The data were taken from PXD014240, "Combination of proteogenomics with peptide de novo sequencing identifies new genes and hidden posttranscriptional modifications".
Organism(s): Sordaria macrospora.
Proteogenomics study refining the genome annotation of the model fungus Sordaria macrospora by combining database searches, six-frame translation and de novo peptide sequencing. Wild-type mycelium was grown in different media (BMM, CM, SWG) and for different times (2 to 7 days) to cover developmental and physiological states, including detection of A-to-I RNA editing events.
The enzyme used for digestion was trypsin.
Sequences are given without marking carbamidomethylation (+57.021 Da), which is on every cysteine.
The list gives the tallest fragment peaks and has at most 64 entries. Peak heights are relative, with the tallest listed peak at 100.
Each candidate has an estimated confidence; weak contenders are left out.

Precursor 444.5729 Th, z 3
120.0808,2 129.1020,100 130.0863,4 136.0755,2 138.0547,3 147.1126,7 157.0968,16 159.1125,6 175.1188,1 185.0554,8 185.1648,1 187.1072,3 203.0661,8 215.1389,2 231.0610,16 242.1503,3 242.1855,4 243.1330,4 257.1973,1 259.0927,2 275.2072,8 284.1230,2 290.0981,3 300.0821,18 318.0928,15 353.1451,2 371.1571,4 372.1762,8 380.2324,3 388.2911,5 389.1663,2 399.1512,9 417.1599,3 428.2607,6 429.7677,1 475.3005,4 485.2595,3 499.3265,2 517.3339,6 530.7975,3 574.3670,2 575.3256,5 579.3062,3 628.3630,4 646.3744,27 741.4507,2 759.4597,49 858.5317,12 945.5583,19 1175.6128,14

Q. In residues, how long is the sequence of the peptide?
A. The peptide has 12 residues.

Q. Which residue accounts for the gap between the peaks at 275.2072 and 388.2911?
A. The observed gap, 113.0839, agrees with the residue mass of leucine or isoleucine (L/I), 113.0841.

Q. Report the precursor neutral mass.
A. Evaluating 3 × (m/z − 1.00728) gives 1330.697 Da.

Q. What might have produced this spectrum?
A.
- GVDDSVLEELKK	99%

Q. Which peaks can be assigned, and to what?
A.
a2	129.1020
y1-NH3	130.0863
y1	147.1126
b2	157.0968
internal SV-CO	159.1125
internal DS-H2O	185.0554
internal SV	187.1072
internal DS	203.0661
internal LE-CO	215.1389
internal DD	231.0610
internal LK	242.1855
internal LE	243.1330
y2-H2O	257.1973
internal EE	259.0927
y2	275.2072
internal DDS-H2O	300.0821
internal DDS	318.0928
internal LEE	372.1762
y6(2+)	380.2324
y3	388.2911
internal VDDS	417.1599
y7(2+)	429.7677
internal LEEL	485.2595
y4-H2O	499.3265
y4	517.3339
y9(2+)	530.7975
y10-H2O(2+)	579.3062
y5-H2O	628.3630
y5	646.3744
y6-H2O	741.4507
y6	759.4597
y7	858.5317
y8	945.5583
y10	1175.6128

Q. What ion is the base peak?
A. The peak at m/z 129.1020 is the ion a2, which here means the first 2 residues (GV), charge 1+, minus CO.

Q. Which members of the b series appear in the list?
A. b2.

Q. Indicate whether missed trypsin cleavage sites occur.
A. Count: 1. Location: after K11.

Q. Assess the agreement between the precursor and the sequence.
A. A theoretical m/z of 444.5733 puts the error at -0.9 ppm.